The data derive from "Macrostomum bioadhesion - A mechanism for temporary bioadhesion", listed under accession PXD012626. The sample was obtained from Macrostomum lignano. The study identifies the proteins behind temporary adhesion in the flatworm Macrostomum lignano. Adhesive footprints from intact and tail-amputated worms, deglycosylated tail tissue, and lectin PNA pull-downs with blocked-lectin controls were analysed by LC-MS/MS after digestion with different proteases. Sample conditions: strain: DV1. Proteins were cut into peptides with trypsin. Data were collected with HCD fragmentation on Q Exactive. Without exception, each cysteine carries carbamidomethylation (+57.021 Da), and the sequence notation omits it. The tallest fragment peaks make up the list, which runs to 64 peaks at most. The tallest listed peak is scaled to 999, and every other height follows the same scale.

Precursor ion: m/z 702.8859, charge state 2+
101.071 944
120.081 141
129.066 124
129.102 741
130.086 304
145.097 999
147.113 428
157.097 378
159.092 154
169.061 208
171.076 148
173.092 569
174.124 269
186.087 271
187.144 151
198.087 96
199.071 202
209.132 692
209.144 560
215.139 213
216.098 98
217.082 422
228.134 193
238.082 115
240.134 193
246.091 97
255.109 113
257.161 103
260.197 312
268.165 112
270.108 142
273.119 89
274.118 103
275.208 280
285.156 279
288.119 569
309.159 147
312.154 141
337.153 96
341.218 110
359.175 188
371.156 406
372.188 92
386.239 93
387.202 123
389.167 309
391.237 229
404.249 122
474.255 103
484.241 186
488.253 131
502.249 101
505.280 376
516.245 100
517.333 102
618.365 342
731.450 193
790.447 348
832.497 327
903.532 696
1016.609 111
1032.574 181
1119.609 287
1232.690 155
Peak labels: y1 +K at 147.11, y2 +K at 275.21, y3 +E at 404.25, y4 +L at 517.33, y6 +SW at 790.45, y7 +I at 903.53, y8 +I at 1016.61, y10 +DT at 1232.69, b2 +TA at 173.09, b3 +D at 288.12, b4 +T at 389.17, b5 +I at 502.25, y1-H2O at 129.10, y1-NH3 at 130.09, y3-H2O at 386.24, b3-H2O at 270.11, b4-H2O at 371.16, b5-H2O at 484.24, a2 at 145.10, a5 at 474.26, internal ISW at 387.20, internal SWLE at 516.25, imm(W) at 159.09
Hits:
- TADTIISWLEKK - 90%
Modifications: none; Elemental formula: C64H105N15O20; Monoisotopic mass: 1403.7660 Da